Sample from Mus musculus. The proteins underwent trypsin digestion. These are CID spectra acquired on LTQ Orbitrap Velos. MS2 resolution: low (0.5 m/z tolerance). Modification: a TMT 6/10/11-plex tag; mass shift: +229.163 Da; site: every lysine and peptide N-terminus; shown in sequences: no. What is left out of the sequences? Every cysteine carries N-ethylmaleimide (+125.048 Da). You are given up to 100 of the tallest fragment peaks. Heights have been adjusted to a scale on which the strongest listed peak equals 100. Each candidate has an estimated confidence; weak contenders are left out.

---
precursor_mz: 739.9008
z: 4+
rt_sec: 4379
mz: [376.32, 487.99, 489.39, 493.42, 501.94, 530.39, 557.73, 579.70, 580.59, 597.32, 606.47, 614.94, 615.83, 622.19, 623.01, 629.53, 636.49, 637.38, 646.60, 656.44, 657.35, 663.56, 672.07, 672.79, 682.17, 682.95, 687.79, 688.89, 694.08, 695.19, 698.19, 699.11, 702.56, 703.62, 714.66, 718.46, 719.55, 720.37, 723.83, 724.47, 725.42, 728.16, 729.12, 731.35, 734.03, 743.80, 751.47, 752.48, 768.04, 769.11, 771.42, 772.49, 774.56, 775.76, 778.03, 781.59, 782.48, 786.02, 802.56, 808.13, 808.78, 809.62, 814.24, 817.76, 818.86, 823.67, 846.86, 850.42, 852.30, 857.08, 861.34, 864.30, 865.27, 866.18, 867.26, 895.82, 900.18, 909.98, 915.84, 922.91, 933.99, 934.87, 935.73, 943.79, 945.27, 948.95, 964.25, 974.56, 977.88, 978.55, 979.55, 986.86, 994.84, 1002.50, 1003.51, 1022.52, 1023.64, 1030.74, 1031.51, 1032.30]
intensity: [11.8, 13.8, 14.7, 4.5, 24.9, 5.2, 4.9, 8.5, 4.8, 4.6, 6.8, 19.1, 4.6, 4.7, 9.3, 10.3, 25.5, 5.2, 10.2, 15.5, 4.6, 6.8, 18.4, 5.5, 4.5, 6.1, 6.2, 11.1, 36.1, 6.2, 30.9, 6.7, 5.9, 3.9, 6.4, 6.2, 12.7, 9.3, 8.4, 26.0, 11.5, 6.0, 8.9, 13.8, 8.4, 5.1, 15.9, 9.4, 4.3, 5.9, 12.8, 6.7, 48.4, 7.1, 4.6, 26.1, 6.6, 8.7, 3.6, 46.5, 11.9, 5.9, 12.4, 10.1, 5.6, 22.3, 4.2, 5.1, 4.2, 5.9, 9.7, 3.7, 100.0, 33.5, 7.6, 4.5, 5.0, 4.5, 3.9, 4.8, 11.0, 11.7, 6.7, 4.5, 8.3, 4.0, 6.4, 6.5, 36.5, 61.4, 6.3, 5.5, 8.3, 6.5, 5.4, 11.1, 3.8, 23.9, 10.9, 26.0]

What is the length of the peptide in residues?
Number of residues: 21.

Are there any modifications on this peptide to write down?
Modifications to report: none.

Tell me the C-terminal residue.
Lysine, K.

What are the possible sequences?
GRLYPWGVVEVENPEHNDFLK
Posterior probability: 0.99

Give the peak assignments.
b13++ at 865.27, b18+++ at 774.56, b12++ at 808.13, y15++ or b15++ at 977.88, b10++ at 694.08, b16+++ at 698.19, y3 at 636.49, b6++ or y6++ at 501.94, y8++ at 614.94, y9++ at 672.07, y4 at 751.47, y2 at 489.39, b4 at 719.55, y1 at 376.32, b9++ at 629.53, y4 isotope at 752.48, y11++ at 786.02, y3 isotope at 637.38, y12++ at 850.42

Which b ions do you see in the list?
b4, b9, b10, b12, b13, b16 and b18.

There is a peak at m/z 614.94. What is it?
Assignment for m/z 614.94: y8++, i.e. the last 8 residues (PEHNDFLK), charge 2+.

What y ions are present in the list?
y1, y2, y3, y4, y8, y9, y11 and y12.